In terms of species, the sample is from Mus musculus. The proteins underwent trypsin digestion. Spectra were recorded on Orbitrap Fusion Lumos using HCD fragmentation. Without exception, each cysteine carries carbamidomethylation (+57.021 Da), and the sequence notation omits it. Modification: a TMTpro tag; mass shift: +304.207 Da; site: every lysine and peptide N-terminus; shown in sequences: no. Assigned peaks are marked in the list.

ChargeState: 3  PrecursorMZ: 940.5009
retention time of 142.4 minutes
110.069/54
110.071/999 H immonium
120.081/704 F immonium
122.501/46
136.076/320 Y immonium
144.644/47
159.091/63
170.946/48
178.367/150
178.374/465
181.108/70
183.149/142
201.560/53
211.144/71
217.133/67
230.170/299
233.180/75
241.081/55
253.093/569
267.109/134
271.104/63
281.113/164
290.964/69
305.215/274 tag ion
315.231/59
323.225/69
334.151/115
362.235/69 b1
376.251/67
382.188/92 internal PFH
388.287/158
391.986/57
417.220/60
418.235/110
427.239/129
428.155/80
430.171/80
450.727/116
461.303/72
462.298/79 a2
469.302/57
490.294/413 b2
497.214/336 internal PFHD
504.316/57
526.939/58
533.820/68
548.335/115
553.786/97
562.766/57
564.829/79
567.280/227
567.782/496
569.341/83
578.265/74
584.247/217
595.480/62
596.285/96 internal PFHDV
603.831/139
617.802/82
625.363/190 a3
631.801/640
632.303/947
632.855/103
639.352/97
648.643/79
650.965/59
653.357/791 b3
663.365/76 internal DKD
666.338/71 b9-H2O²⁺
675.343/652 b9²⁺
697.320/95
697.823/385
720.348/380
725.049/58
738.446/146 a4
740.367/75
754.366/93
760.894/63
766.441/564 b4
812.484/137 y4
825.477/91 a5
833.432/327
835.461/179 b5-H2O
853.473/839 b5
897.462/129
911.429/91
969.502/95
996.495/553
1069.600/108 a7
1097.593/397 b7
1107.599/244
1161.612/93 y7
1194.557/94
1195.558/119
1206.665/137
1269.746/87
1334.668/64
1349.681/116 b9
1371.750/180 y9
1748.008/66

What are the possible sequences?
GQYISPFHDVPIYADKDVF (near certain)

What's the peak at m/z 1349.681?
Identity of m/z 1349.681: b9 - the first 9 residues (GQYISPFHD), charge 1+.

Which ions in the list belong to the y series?
y4, y7 and y9.